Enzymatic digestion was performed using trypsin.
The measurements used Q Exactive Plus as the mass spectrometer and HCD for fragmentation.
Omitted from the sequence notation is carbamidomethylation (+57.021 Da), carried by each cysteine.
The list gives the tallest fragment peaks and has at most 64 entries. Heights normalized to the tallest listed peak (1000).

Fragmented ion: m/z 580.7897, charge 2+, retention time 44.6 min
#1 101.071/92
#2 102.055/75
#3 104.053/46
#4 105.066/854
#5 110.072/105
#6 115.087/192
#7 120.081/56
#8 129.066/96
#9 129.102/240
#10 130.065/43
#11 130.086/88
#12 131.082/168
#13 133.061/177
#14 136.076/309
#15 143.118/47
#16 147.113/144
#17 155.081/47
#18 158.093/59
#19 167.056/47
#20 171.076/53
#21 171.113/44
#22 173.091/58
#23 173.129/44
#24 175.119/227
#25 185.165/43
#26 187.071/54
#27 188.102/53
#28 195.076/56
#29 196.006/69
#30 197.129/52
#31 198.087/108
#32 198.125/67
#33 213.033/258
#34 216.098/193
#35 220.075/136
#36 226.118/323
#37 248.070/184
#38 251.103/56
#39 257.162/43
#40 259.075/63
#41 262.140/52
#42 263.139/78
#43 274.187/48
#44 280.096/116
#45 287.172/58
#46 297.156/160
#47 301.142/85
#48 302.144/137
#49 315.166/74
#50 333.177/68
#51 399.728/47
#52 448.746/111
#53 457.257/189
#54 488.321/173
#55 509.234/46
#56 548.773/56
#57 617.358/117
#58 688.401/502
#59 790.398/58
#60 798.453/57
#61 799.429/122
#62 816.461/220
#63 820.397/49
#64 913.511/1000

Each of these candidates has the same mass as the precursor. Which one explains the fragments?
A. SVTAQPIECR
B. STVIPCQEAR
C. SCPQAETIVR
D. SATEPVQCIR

Option C. Counting the matched b and y ions gives 1 for A, 1 for B, 9 for C and 1 for D.

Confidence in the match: firm
Fragment ions: y1 = 175.119; y2 = 274.187; y4 = 488.321; y5 = 617.358; y6 = 688.401; y7 = 816.461; y8 = 913.511; y8++ = 457.257; b2 = 248.070; y1-NH3 = 158.093; y2-NH3 = 257.162; y7-H2O = 798.453; y7-NH3 = 799.429; y7-H2O++ = 399.728; y8-NH3++ = 448.746; a2 = 220.075; internal-PQA = 297.156; Imm-Q = 101.071; Imm-E = 102.055